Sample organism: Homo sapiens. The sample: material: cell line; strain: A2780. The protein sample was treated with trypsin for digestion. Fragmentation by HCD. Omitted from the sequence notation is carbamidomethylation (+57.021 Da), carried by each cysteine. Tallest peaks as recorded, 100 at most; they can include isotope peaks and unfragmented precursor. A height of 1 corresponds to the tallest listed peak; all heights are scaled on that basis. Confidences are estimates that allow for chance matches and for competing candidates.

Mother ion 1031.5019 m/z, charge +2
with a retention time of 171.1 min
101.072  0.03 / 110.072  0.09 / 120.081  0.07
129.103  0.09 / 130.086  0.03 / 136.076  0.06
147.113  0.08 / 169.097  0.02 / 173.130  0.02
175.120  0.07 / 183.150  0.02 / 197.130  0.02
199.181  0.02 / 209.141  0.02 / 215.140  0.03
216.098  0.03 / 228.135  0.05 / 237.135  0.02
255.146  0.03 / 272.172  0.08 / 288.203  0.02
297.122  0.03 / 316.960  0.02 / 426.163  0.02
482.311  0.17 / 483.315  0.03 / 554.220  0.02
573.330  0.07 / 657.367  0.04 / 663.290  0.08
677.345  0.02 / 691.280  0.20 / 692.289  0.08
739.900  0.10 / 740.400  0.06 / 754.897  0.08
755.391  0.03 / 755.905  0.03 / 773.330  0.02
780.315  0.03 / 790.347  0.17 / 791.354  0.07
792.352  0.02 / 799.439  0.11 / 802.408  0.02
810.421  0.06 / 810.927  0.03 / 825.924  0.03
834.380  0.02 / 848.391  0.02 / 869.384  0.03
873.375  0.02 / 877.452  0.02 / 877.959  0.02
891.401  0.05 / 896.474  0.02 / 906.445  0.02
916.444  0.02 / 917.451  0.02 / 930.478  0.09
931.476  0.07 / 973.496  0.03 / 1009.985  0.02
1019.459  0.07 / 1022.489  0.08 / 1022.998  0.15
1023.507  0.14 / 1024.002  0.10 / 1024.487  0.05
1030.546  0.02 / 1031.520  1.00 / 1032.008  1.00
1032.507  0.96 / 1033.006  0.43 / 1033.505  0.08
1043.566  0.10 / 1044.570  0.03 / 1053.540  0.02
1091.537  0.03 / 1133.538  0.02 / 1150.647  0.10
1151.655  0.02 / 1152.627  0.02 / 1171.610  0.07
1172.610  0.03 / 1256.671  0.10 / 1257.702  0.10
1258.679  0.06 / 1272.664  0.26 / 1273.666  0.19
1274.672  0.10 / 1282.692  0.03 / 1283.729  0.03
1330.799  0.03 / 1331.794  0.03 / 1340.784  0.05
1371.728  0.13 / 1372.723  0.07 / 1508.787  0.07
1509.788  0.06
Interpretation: (-17.03)-QNAEQHVTQLMSTEPLPR
Probability correct: 99%
Elemental formula: C87H140N26O30S; Theoretical neutral mass: 2060.9949 Da; Share of listed intensity explained: 39%; Source protein: Inner centromere protein (INCENP, Q9NQS7); Location: 177-194; Taxon: Homo sapiens; Neutral mass: 2060.989 Da; Order not shown by the fragments: Q1-A3, S12-E14, P15-L16
Identified fragments: {"175.120": "y1", "272.172": "y2", "482.311": "y4", "799.439": "y7", "930.478": "y8", "1043.566": "y9", "1171.610": "y10", "1272.664": "y11", "1371.728": "y12", "1508.787": "y13", "754.897": "y13 2+", "297.122": "b3", "426.163": "b4", "554.220": "b5", "691.280": "b6", "790.347": "b7", "891.401": "b8", "1019.459": "b9", "255.146": "y2-NH3", "810.421": "y14-NH3 2+", "773.330": "b7-NH3", "873.375": "b8-H2O", "663.290": "a6", "1022.489": "p-H2O 2+", "1022.998": "p-NH3 2+", "209.141": "internal-HV-CO", "237.135": "internal-HV", "101.072": "imm Q", "110.072": "imm H", "483.315": "y4 13C", "692.289": "b6 13C", "791.354": "b7 13C", "792.352": "b7 13C2", "810.927": "y14-NH3 2+ 13C", "931.476": "y8 13C", "1023.507": "p-NH3 2+ 13C", "1024.002": "p-NH3 2+ 13C2", "1044.570": "y9 13C", "1172.610": "y10 13C", "1273.666": "y11 13C", "1274.672": "y11 13C2", "1372.723": "y12 13C", "1509.788": "y13 13C"}